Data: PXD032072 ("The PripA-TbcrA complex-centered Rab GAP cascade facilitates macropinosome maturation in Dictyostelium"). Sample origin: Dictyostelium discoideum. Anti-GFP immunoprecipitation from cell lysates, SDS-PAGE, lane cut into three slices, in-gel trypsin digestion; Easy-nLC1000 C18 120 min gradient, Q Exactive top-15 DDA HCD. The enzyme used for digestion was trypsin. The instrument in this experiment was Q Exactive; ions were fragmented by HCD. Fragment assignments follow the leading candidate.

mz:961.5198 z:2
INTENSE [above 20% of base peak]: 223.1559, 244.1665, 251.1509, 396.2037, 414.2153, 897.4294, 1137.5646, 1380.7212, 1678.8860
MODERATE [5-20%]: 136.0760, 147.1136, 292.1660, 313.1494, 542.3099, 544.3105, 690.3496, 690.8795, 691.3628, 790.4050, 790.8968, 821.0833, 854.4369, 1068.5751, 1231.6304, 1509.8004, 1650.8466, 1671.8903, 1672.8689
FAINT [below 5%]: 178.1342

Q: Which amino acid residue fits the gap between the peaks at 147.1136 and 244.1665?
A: Here the gap is 97.0529, a match for proline (P) with its residue mass of 97.0528.

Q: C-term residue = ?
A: Lysine [K].

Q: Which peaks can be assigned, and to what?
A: y1 +K 147.11, y2 +P 244.17, y5 +SNV 544.31, y12 1380.72, y14 +YK 1671.89, b2 +HL 251.15, b3 +Y 414.22, b4 +K 542.31, b13^2 790.41, b3-H2O 396.20, a2 223.16, int(YK) 292.17, int(PSQ) 313.15, int(PSQTLY) 690.35, imm. Y 136.08

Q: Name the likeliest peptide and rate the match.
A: HLYKPSQTLYFSNVPK, 0.99

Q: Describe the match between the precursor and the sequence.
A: Referenced to the computed m/z of 961.5122, the error is +7.9 ppm.